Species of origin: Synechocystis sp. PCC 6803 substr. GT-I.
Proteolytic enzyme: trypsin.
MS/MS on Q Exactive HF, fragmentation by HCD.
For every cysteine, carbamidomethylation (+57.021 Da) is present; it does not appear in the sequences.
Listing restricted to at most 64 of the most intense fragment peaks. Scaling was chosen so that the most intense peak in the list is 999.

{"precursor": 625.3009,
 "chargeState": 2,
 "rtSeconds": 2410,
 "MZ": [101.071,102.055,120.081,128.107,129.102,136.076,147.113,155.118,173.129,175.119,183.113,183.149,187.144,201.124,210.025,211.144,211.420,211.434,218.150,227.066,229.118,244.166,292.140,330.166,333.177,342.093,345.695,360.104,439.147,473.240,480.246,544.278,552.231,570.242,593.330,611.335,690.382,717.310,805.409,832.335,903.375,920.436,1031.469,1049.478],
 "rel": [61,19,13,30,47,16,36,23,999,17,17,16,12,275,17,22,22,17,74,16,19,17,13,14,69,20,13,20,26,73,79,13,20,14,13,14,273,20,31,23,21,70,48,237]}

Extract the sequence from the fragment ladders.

Precursor m/z 625.3009, charge 2+, neutral mass 1248.587 Da.

The y series is read from the C-terminus and starts from water plus a proton (19.018):
y1 147.113: +128.095 = K
y2 218.150: +71.037 = A
y3 333.177: +115.027 = D
y4 480.246: +147.069 = F
y5 593.330: +113.084 = L/I
y6 690.382: +97.052 = P
y7 805.409: +115.027 = D
y8 920.436: +115.027 = D
y9 1049.478: +129.042 = E
Going from the last y ion to the whole peptide (MH+): 200.12 = a gap consistent with L/I + S, or T + V

Here is the b series, read from the N-terminus and starting from a proton (1.007):
b2 201.124: +200.117 = a gap consistent with L/I + S, or T + V
b3 330.166: +129.042 = E

Combined: (200.117 Da)EDDPLFDAK. These steps give only the mass of each gap. Read L as L or I.

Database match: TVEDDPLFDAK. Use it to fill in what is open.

200.117 Da is TV, whose residues add up to 200.116.
Whole peptide: calculated 1248.587 Da, measured 1248.587.

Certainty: 99%
Fragment assignments: 102.06 [imm. E]; 120.08 [imm. F]; 129.10 [y1-H2O+]; 147.11 [y1+]; 173.13 [a2+]; 183.11 [b2-H2O+]; 183.15 [int PL-CO]; 201.12 [b2+]; 211.14 [int PL]; 218.15 [y2+]; 229.12 [int VE]; 330.17 [b3+]; 333.18 [y3+]; 342.09 [int EDD-H2O]; 345.70 [y6++]; 360.10 [int EDD]; 473.24 [int DPLF]; 480.25 [y4+]; 544.28 [int PLFDA]; 593.33 [y5+]; 690.38 [y6+]; 805.41 [y7+]; 920.44 [y8+]; 1031.47 [y9-H2O+]; 1049.48 [y9+]